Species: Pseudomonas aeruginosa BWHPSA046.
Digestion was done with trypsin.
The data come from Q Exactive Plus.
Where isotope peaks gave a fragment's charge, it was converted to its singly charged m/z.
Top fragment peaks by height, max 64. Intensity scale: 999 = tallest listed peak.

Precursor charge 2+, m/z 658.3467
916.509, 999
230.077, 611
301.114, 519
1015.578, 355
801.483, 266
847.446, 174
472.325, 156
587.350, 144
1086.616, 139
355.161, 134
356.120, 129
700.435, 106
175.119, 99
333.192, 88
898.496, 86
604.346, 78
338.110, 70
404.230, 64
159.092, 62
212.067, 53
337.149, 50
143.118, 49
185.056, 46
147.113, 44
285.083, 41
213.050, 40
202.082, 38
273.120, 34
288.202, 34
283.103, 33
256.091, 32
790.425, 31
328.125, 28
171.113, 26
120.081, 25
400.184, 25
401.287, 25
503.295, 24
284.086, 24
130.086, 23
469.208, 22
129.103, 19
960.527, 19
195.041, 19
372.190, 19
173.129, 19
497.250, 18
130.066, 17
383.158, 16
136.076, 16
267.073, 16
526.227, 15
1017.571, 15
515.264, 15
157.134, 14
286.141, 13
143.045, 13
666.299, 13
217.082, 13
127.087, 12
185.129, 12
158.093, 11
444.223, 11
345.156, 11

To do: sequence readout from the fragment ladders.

The neutral mass calculated from the precursor m/z 658.3467 and charge 2+ is 1314.679 Da.

In the y series, reading runs from the C-terminus and begins at water plus a proton (19.018):
y1 175.119: +156.101 = R
y2 288.202: +113.083 = L/I
y3 401.287: +113.085 = L/I
y4 472.325: +71.038 = A
y5 587.350: +115.025 = D
y6 700.435: +113.085 = L/I
y7 801.483: +101.048 = T
y8 916.509: +115.026 = D
y9 1015.578: +99.069 = V
y10 1086.616: +71.038 = A
What is left from the last y ion to MH+: 229.07 = possibly D + N

b series (read from the N-terminus; start 1.007, a proton):
b2 230.077: +229.070 = possibly D + N
b3 301.114: +71.037 = A
b4 400.184: +99.070 = V

Combined: [gap 229.070]AVDTLDALLR. These steps give only the mass of each gap. L stands for leucine or isoleucine, which have the same mass.

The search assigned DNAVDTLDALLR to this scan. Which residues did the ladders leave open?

The gap of 229.070 is DN, calculated 229.070.
Total: 1314.678 Da calculated, 1314.679 Da from the precursor.

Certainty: 99%
Annotation: 143.118: internal AV-CO | 157.134: internal AL-CO | 158.093: y1-NH3 | 171.113: internal AV | 175.119: y1 | 185.129: internal AL | 202.082: a2 | 212.067: b2-H2O | 213.050: b2-NH3 | 217.082: internal DT | 230.077: b2 | 273.120: a3 | 283.103: b3-H2O | 284.086: b3-NH3 | 286.141: internal AVD | 288.202: y2 | 301.114: b3 | 372.190: a4 | 383.158: b4-NH3 | 400.184: b4 | 401.287: y3 | 472.325: y4 | 587.350: y5 | 700.435: y6 | 801.483: y7 | 898.496: y8-H2O | 916.509: y8 | 1015.578: y9 | 1086.616: y10